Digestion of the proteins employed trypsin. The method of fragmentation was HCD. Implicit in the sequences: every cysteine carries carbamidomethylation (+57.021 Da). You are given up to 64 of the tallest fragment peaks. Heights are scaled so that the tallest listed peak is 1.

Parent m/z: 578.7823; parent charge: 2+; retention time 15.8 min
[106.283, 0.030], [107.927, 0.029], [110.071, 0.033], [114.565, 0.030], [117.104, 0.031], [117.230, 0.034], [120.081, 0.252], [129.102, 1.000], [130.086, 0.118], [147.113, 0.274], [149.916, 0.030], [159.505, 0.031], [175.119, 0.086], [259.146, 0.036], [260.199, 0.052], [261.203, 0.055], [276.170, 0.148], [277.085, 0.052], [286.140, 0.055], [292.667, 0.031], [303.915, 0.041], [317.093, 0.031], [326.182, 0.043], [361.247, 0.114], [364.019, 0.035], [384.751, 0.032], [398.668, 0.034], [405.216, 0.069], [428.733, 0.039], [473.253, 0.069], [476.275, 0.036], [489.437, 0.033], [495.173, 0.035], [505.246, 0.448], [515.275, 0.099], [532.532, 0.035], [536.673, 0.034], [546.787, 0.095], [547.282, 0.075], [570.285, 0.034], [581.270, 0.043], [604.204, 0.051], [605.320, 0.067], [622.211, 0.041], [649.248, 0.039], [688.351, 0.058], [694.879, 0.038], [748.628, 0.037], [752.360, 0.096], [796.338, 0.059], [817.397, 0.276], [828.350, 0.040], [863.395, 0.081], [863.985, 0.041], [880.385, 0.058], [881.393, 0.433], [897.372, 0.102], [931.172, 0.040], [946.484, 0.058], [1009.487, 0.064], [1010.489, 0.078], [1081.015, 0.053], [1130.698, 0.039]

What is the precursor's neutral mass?
The value is 1155.550 Da, the product of (m/z − 1.00728) and 2.

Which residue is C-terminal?
Lysine (K).

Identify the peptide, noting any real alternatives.
FKEM(ox)EDTIK
Confidence: confident, 99%

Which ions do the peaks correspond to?
147.113 = y1, 260.199 = y2, 361.247 = y3, 476.275 = y4, 605.320 = y5, 752.360 = y6, 881.393 = y7, 1009.487 = y8, 505.246 = y8(2+), 276.170 = b2, 405.216 = b3, 796.338 = b6, 398.668 = b6(2+), 897.372 = b7, 129.102 = y1-H2O, 130.086 = y1-NH3, 688.351 = y6-CH4SO, 817.397 = y7-CH4SO, 863.395 = y7-H2O, 473.253 = y8-CH4SO(2+), 259.146 = b2-NH3, 546.787 = precursor-CH4SO(2+), 277.085 = EM(ox) internal, 120.081 = F immonium, 1010.489 = y8 M+1

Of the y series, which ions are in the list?
y1, y2, y3, y4, y5, y6, y7 and y8.